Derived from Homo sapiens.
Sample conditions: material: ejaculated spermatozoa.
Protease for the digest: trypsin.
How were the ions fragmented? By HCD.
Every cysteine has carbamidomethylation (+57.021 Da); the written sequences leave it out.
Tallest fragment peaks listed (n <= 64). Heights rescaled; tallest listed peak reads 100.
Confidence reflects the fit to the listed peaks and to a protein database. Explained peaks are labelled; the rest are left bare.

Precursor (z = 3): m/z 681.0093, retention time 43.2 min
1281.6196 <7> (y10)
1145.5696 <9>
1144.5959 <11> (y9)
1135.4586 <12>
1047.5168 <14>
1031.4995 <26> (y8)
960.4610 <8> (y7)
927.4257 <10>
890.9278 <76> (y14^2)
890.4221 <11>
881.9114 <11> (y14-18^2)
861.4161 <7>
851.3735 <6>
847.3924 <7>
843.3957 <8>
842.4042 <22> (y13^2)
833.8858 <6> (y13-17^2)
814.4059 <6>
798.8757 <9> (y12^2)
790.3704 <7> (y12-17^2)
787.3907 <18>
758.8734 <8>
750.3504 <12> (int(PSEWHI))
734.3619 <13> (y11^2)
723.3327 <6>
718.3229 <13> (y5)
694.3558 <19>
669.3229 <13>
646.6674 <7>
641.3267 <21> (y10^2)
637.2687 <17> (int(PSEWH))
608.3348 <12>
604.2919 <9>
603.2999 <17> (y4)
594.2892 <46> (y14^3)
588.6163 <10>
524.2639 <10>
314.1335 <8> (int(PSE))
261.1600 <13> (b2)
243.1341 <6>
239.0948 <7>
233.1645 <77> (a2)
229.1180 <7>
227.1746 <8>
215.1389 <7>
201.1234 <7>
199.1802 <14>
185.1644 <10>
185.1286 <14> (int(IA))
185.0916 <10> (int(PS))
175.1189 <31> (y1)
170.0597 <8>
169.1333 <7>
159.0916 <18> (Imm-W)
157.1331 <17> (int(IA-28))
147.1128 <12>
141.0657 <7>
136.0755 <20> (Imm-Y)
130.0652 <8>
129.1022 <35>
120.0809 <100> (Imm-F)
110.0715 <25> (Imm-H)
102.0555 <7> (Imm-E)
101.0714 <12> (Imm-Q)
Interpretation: FLPSEWHIANKN(+0.98)QYHR
Probability: 90%
Competing matches: FLPSEWHIANKNQ(+0.98)YHR, probability 5%
The fragments leave the site open.
Mods: deamidation on N12
Molecular formula: C94H133N27O25
Calculated mass: 2039.9966 Da
Precursor mass error: +4.6 ppm
Explained intensity: 66%
Bonds covered: 11 of 15
Precursor neutral mass: 2040.006 Da
Order taken from the database: F1-L2, N10-K11, Q13-H15